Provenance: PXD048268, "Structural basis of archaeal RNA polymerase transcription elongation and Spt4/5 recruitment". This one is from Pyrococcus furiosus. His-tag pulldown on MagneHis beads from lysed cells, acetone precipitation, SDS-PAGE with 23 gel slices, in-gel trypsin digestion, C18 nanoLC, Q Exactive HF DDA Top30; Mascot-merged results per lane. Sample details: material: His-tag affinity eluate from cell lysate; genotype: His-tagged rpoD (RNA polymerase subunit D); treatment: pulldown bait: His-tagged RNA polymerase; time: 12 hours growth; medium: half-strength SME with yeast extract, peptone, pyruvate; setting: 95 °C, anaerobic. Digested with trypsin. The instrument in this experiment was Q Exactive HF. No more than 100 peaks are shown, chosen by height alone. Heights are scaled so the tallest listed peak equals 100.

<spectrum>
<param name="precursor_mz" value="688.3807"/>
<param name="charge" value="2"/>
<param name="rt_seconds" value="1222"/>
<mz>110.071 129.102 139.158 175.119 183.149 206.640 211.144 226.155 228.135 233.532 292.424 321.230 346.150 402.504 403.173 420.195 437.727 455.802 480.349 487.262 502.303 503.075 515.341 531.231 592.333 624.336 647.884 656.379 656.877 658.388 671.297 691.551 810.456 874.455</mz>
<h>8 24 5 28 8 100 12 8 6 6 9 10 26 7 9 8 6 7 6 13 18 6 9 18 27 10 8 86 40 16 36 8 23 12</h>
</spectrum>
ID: KPLYPM(+15.99)DARIR, confident
Elemental formula: C61H102N18O16S; Monoisotopic mass: 1374.7442 Da; Precursor mass error: +1.9 ppm; Intensity explained: 45%; Backbone bonds with an ion: 5 of 10; Organism: Pyrococcus furiosus; Residues whose order the peaks leave open: L3-Y4, P5-D7, A8-I10
Assignments: y1+ 175.119; y4+ 515.341; y7+ 874.455; y7++ 437.727; y10++ 624.336; b2+ 226.155; b4+ 502.303; y7-CH4SO+ 810.456; y10-CH4SO++ 592.333; b3-H2O+ 321.230; prec-CH4SO++ 656.379; prec-CH4SO++ M+1 656.877